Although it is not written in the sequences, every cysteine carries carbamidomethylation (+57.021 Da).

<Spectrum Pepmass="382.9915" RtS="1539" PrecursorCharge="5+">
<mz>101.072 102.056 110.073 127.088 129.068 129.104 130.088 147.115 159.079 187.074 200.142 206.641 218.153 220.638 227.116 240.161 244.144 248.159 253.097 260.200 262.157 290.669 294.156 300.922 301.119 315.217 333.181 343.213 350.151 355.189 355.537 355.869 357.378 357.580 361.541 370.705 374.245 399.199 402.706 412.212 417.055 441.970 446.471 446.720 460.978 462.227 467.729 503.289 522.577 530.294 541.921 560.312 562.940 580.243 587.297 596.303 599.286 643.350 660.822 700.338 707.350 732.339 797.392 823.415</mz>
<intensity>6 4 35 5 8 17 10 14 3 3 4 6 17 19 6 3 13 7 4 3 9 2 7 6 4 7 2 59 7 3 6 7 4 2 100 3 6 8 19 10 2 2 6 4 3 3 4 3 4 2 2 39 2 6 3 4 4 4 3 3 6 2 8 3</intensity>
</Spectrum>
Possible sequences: {"AGPDHIEGTVHPTHEDAK": 0.99}
Mods: none
Theoretical neutral mass: 1909.8919 Da
Error: +15.3 ppm
Share of listed intensity explained: 30%
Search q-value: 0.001
Protein's organism: Carnobacterium maltaromaticum
Observed mass: 1909.921 Da
Residues whose order the peaks leave open: A1-G2, P3-I6, G8-V10
Marked peaks: 147.115 is y1, 218.153 is y2, 333.181 is y3, 462.227 is y4, 599.286 is y5, 700.338 is y6, 797.392 is y7, 399.199 is y7 2+, 467.729 is y8 2+, 596.303 is y11 2+, 660.822 is y12 2+, 357.378 is y16 5+, 129.068 is b2, 129.104 is y1-H2O, 130.088 is y1-NH3, 200.142 is y2-H2O, 587.297 is y11-H2O 2+, 101.072 is a2, 350.151 is int. PDH, 580.243 is int. PTHED, 102.056 is immonium E, 110.073 is immonium H, 357.580 is y16 5+ 13C

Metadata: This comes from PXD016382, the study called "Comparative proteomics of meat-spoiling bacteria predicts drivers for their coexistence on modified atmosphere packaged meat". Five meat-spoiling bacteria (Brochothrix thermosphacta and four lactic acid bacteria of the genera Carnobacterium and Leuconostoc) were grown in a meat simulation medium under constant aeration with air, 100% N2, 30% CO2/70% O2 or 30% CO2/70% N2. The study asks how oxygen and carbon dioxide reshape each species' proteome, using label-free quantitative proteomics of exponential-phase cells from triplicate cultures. Sample conditions: material: bacterial cells; medium: meat simulation medium; time: exponential growth phase. Proteins were subjected to digestion with trypsin. Setup: Q Exactive HF-X, HCD.